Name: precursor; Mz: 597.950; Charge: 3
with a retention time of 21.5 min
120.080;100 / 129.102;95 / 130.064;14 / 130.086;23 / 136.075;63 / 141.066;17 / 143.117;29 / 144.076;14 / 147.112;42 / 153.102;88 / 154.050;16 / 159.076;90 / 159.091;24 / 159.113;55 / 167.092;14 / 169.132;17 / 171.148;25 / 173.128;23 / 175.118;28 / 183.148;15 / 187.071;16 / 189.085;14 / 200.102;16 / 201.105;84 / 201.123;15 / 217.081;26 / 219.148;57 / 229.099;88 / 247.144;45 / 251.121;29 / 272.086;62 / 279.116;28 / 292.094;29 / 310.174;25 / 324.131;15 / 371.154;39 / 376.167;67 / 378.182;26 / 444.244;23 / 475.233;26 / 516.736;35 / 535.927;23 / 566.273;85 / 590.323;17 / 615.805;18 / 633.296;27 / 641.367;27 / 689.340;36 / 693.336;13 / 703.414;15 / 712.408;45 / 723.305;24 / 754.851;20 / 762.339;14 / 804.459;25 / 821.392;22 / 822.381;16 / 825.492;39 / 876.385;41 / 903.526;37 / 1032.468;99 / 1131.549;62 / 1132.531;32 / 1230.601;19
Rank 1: DAPMFVVGVNEH[Carbamidomethyl]EYK, probability 50% or DAPMFVVGVNEHE[Carbamidomethyl]YK, probability 20%
The site of the modification is ambiguous.
Observed mass: 1790.828 Da
Fragment assignments for the leading candidate:
120.080;100 [imm F] / 129.102;95 [y1-H2O] / 130.064;14 [?] / 130.086;23 [y1-NH3] / 136.075;63 [imm Y] / 141.066;17 [?] / 143.117;29 [?] / 144.076;14 [?] / 147.112;42 [y1] / 153.102;88 [?] / 154.050;16 [?] / 159.076;90 [a2] / 159.091;24 [?] / 159.113;55 [?] / 167.092;14 [?] / 169.132;17 [?] / 171.148;25 [?] / 173.128;23 [?] / 175.118;28 [?] / 183.148;15 [?] / 187.071;16 [b2] / 189.085;14 [?] / 200.102;16 [?] / 201.105;84 [?] / 201.123;15 [?] / 217.081;26 [?] / 219.148;57 [?] / 229.099;88 [?] / 247.144;45 [?] / 251.121;29 [?] / 272.086;62 [?] / 279.116;28 [?] / 292.094;29 [?] / 310.174;25 [y2] / 324.131;15 [?] / 371.154;39 [?] / 376.167;67 [internal-PMF] / 378.182;26 [internal-MFV] / 444.244;23 [?] / 475.233;26 [internal-PMFV] / 516.736;35 [y8^2] / 535.927;23 [y13^3] / 566.273;85 [y9^2] / 590.323;17 [?] / 615.805;18 [y10^2] / 633.296;27 [y4] / 641.367;27 [?] / 689.340;36 [y11^2] / 693.336;13 [?] / 703.414;15 [?] / 712.408;45 [?] / 723.305;24 [?] / 754.851;20 [y12^2] / 762.339;14 [y5] / 804.459;25 [?] / 821.392;22 [?] / 822.381;16 [?] / 825.492;39 [?] / 876.385;41 [y6] / 903.526;37 [?] / 1032.468;99 [y8] / 1131.549;62 [y9] / 1132.531;32 [?] / 1230.601;19 [y10]

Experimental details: The origin of the sample is Arabidopsis thaliana. The study looks for proteins that interact with QQS during Arabidopsis pollen development. Anther proteins from wild type and from plants overexpressing tagged QQS (35S:QQS-Flag or 35S:QQS-GFP) at flower stages 12-15 were immunoprecipitated with anti-Flag or GFP-Trap beads and analysed by mass spectrometry. Sample details: material: anthers; time: flower stage 12-15; extract: immunoprecipitate. Digestion enzyme: trypsin. Run on LTQ, fragmented with HCD.